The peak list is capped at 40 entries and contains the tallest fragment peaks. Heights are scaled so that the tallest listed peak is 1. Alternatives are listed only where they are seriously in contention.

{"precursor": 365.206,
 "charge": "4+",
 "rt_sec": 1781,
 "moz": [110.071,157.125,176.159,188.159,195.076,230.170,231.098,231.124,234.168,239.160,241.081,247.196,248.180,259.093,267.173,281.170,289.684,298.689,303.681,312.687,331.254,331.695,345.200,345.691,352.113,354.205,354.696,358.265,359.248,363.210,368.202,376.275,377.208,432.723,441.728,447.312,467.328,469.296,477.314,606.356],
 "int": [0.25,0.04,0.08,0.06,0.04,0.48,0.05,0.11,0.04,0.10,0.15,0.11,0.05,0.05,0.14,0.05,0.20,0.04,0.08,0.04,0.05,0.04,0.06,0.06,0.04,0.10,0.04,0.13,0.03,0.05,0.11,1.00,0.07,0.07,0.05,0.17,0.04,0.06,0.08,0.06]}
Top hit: (+229.16)-KHEEEEAK(+229.16)
Confidence: 80%
Lower-ranked matches: K(+229.16)HEEEEAK(+229.16) - 10%
Same sequence; the site is what is uncertain.
Organism: Homo sapiens
Fragment matches for the first candidate: 376.275 (y1 +K(+229.16)), 447.312 (y2 +A), 358.265 (b1 +(+229.16)-K), 312.687 (b3++ +HE), 377.208 (b4++ +E), 441.728 (b5++ +E), 359.248 (y1-NH3), 477.314 (b2-H2O), 239.160 (b2-H2O++), 606.356 (b3-H2O), 303.681 (b3-H2O++), 368.202 (b4-H2O++), 432.723 (b5-H2O++), 467.328 (a2), 231.098 (internal-EE-CO), 241.081 (internal-EE-H2O), 259.093 (internal-EE), 110.071 (immonium H), 230.170 (whole tag)

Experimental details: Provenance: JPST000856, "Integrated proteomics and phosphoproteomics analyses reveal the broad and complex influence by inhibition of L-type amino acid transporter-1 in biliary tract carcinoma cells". This sample is of Homo sapiens origin. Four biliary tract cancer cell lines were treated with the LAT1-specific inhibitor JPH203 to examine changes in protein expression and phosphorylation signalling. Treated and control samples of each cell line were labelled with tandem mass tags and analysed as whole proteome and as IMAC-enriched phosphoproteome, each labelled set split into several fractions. Sample conditions: strain: KKU-100; material: biliary tract cancer cells; extract: whole proteome. The enzyme used for digestion was trypsin. MS/MS acquired on Q Exactive.